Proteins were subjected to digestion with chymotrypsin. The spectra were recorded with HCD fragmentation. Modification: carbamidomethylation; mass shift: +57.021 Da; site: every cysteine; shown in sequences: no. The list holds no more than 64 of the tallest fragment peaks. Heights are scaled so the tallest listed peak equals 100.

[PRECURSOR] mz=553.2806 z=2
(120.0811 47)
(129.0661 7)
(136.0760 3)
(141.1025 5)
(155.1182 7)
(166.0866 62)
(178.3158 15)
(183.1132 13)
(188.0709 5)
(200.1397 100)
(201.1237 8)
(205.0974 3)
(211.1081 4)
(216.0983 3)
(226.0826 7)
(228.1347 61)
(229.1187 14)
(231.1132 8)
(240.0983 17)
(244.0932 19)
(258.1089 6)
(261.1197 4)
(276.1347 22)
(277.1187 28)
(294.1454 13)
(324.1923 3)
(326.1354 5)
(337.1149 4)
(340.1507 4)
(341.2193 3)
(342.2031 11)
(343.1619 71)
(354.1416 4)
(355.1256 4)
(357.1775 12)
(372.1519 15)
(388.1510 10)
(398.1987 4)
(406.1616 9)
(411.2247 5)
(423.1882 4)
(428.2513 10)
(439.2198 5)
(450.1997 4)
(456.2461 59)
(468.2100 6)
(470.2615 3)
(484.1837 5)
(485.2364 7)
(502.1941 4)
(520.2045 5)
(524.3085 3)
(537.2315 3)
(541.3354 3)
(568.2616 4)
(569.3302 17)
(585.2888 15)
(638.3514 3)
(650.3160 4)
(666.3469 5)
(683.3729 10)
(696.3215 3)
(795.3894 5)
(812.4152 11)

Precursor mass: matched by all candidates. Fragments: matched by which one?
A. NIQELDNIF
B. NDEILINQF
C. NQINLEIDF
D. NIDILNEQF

The answer is NIDILNEQF, option D. Series b and y, matched ions: 3 for A, 4 for B, 1 for C and 11 for D.

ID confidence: 99%
Interpreted peaks:
m/z 120.0811: immonium F
m/z 166.0866: y1
m/z 200.1397: a2
m/z 201.1237: int. ID-CO
m/z 211.1081: b2-NH3
m/z 216.0983: int. NE-CO
m/z 226.0826: int. NE-H2O
m/z 228.1347: b2
m/z 229.1187: int. ID
m/z 240.0983: int. EQ-H2O
m/z 244.0932: int. NE
m/z 258.1089: int. EQ
m/z 276.1347: y2-H2O
m/z 277.1187: y2-NH3
m/z 294.1454: y2
m/z 326.1354: b3-NH3
m/z 341.2193: int. ILN
m/z 342.2031: int. IDI
m/z 343.1619: b3
m/z 354.1416: int. NEQ-H2O
m/z 357.1775: int. LNE
m/z 372.1519: int. NEQ
m/z 406.1616: y3-NH3
m/z 423.1882: y3
m/z 428.2513: a4
m/z 439.2198: b4-NH3
m/z 456.2461: b4
m/z 470.2615: int. ILNE
m/z 485.2364: int. LNEQ
m/z 520.2045: y4-NH3
m/z 537.2315: y4
m/z 541.3354: a5
m/z 569.3302: b5
m/z 650.3160: y5
m/z 666.3469: b6-NH3
m/z 683.3729: b6
m/z 795.3894: b7-NH3
m/z 812.4152: b7